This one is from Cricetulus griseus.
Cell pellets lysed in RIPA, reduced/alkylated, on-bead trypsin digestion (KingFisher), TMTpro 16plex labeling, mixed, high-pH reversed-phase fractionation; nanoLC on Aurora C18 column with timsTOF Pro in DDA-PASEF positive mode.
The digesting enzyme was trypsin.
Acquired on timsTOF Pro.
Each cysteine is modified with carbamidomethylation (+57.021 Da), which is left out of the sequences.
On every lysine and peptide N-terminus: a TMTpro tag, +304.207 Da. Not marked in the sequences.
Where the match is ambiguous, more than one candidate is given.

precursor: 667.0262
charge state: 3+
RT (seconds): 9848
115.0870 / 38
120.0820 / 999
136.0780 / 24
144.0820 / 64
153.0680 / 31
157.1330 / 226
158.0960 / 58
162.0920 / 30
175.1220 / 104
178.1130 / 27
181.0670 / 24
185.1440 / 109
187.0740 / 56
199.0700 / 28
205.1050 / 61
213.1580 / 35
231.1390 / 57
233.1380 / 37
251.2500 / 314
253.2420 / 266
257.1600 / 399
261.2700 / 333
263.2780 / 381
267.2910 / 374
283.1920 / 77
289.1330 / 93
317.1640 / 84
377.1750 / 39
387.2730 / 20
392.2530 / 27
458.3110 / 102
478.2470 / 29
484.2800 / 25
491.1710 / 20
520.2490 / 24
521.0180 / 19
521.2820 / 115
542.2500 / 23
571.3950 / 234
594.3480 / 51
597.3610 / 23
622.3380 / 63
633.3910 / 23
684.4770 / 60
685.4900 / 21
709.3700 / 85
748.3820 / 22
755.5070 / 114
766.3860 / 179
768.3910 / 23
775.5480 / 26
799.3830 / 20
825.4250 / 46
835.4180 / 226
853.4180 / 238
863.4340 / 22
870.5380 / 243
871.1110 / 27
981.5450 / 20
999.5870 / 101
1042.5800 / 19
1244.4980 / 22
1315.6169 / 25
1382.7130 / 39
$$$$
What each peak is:
mz,ion
120.0820,Imm-F
175.1220,y_1
213.1580,IV internal
257.1600,y_2-NH3
387.2730,y_3
392.2530,b_1
458.3110,y_4
521.2820,b_2
571.3950,y_5
594.3480,a_3
622.3380,b_3
684.4770,y_6
709.3700,b_4
748.3820,b_5-H2O
755.5070,y_7
766.3860,b_5
825.4250,a_6
835.4180,b_6-H2O
853.4180,b_6
870.5380,y_8
999.5870,y_9
1315.6169,b_10
Leading candidate: SETSGSFEDALLAIVR (prob. 99%)
Molecular formula: C81[13C]7H144N20[15N]2O30 | Calculated monoisotopic mass: 1998.0594 Da | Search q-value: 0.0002 | Measured neutral mass: 1998.057 Da